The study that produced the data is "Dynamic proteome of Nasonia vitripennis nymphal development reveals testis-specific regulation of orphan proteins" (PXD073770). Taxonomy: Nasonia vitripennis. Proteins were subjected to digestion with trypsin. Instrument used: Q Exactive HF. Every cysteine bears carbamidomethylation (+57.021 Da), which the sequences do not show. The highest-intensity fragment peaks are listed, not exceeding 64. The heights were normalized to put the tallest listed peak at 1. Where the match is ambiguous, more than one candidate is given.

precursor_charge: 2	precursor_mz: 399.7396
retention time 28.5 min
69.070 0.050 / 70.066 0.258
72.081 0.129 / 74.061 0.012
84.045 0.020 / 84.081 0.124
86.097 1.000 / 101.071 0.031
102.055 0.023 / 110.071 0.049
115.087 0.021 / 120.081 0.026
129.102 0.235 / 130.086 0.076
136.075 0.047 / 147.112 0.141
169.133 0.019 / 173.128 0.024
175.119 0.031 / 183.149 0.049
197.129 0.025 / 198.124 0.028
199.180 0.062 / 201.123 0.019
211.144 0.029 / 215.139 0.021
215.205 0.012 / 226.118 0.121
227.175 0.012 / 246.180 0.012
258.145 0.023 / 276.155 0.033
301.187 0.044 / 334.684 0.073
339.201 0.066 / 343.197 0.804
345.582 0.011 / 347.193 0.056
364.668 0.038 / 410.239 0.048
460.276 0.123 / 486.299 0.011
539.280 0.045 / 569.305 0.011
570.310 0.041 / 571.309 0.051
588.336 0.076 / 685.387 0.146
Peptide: IPQLAEK
Estimated confidence: 0.99
Elemental formula: C36H63N9O11 | Mass error: -0.1 ppm | Intensity explained: 84% | Cleavages seen: 6 of 6 | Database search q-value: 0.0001 | Source protein: Leucine-rich PPR motif-containing protein, mitochondrial (A0A7M7LV84) | Position in protein: 1247-1253 | Protein's organism: Nasonia vitripennis | Measured neutral mass: 797.465 Da | Stretches of unproven order: none
Annotated peaks: 147.112 (y1); 276.155 (y2); 347.193 (y3); 460.276 (y4); 588.336 (y5); 685.387 (y6); 343.197 (y6++); 211.144 (b2); 339.201 (b3); 129.102 (y1-H2O); 130.086 (y1-NH3); 258.145 (y2-H2O); 571.309 (y5-NH3); 334.684 (y6-NH3++); 183.149 (a2); 198.124 (int. PQ-CO); 226.118 (int. PQ); 410.239 (int. PQLA); 539.280 (int. PQLAE); 70.066 (imm. P); 84.045 (imm. E-H2O); 84.081 (imm. K-NH3); 86.097 (imm. L/I); 101.071 (imm. Q); 102.055 (imm. E)